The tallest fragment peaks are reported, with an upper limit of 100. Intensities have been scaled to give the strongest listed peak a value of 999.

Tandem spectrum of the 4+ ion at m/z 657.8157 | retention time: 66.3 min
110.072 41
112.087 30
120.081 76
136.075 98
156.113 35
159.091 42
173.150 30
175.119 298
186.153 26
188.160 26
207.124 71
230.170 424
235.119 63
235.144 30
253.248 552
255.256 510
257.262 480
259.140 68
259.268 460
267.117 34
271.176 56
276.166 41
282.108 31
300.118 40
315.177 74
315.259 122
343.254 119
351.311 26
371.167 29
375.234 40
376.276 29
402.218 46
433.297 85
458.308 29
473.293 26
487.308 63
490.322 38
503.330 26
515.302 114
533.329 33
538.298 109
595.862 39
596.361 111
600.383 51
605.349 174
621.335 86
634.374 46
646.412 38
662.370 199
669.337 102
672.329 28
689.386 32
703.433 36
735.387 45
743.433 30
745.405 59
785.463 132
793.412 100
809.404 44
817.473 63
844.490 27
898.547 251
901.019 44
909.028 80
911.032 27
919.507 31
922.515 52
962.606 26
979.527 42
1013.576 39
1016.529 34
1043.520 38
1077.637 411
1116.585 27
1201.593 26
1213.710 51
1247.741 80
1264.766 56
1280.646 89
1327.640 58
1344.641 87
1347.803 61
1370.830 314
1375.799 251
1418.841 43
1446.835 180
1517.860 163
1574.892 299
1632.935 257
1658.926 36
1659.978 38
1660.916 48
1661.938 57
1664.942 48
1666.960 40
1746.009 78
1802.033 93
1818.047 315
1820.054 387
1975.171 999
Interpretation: [TMT6plex]-DGIFM[Oxidation]PHWNMNANSVMYVTR (0.65) or [TMT6plex]-DGIFMPHWNM[Oxidation]NANSVMYVTR (0.20)
The peaks do not settle the modification site.
Protein match: Cupin type-1 domain-containing protein (KIW84_032049, A0A9D4XTC5) | Protein's organism: Pisum sativum | Neutral mass: 2627.234 Da
Explained peaks (first sequence): 110.072 -> imm H; 112.087 -> imm R-NH3; 120.081 -> imm F; 136.075 -> imm Y; 159.091 -> imm W; 175.119 -> y1; 230.170 -> tag ion; 259.140 -> y2-NH3; 276.166 -> y2; 375.234 -> y3; 402.218 -> b2; 487.308 -> a3; 515.302 -> b3; 538.298 -> y4; 634.374 -> a4; 662.370 -> b4; 669.337 -> y5; 672.329 -> b9^2+; 745.405 -> b5-CH4SO; 809.404 -> b5; 1043.520 -> b7

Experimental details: Species: Lathyrus oleraceus subsp. oleraceus. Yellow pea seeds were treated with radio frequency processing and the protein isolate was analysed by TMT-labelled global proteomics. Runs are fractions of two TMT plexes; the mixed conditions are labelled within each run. Conditions of this sample: material: seed protein isolate. The digestion used trypsin. The mass spectrometer used for acquisition was Q Exactive.